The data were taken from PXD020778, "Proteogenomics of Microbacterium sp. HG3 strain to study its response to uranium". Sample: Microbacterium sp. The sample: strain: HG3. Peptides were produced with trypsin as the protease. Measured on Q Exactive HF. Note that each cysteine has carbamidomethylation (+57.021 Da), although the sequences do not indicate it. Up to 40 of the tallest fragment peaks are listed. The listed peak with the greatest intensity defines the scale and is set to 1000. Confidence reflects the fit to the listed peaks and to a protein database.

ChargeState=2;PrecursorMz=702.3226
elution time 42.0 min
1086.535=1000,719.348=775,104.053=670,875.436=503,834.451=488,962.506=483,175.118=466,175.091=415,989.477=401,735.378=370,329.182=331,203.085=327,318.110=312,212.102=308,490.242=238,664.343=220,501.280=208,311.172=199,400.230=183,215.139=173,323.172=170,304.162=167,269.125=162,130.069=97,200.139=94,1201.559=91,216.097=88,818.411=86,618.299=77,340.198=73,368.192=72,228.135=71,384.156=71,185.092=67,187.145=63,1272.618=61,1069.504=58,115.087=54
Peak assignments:
| m/z | ion |
|---|---|
| 175.118 | y1 +R |
| 304.162 | y2 +E |
| 490.242 | y3 +W |
| 618.299 | y4 +Q |
| 719.348 | y5 +T |
| 818.411 | y6 +V |
| 875.436 | y7 +G |
| 989.477 | y8 +N |
| 1086.535 | y9 +P |
| 1201.559 | y10 +D |
| 203.085 | b2 +MA |
| 318.110 | b3 +D |
| 1069.504 | y9-NH3 |
| 175.091 | a2 |
| 212.102 | int PN |
| 269.125 | int PNG |
| 368.192 | int PNGV |
| 104.053 | imm. M |
Interpretation: MADPNGVTQWER (very strong)
Chemical formula: C59H90N18O20S
Calculated mass: 1402.6299 Da
Matched intensity: 63%
Backbone bonds with an ion: 10 of 11
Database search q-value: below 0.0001
Further peaks fit a co-eluting peptide: ITNLQVAYTPQR (2+, m/z 702.39): b2 215.139, b3 329.182, y3 400.230, y4 501.280, y5 664.343, y6 735.378, y7 834.451, y8 962.506